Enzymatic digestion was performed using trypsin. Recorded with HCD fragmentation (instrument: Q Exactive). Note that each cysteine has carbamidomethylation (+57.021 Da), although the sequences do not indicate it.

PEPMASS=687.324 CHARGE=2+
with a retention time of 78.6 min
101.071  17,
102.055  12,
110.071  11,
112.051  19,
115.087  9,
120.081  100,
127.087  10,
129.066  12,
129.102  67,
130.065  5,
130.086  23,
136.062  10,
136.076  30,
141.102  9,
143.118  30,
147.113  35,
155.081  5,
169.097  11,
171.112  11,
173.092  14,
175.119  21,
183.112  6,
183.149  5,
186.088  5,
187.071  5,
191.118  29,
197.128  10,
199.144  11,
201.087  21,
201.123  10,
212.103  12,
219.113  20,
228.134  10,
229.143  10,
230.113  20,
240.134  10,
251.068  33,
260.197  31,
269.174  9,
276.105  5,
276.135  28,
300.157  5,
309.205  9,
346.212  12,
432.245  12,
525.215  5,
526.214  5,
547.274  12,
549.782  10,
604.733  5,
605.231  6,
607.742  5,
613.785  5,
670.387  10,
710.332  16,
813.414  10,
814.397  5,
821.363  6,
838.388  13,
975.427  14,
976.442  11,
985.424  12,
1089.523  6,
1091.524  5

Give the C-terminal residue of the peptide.
K (lysine).

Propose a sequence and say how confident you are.
FAGLM(ox)QYDGDLK
Estimated confidence: almost certain, 99%
Also possible: none

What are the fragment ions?
101.07 is imm(Q); 120.08 is imm(F); 129.10 is y(1)-H2O; 130.09 is y(1)-NH3; 136.08 is imm(Y); 147.11 is y(1); 191.12 is a(2); 219.11 is b(2); 260.20 is y(2); 276.14 is b(3); 432.25 is y(4); 547.27 is y(5); 613.79 is y(11)++; 710.33 is y(6); 821.36 is y(7)-NH3; 838.39 is y(7); 985.42 is y(8)

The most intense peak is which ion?
The peak at m/z 120.081 is the ion imm(F), which here means the immonium ion of phenylalanine.

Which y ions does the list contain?
y1, y2, y4, y5, y6, y7, y8 and y11.

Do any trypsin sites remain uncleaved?
The peptide contains none.

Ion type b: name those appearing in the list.
b2 and b3.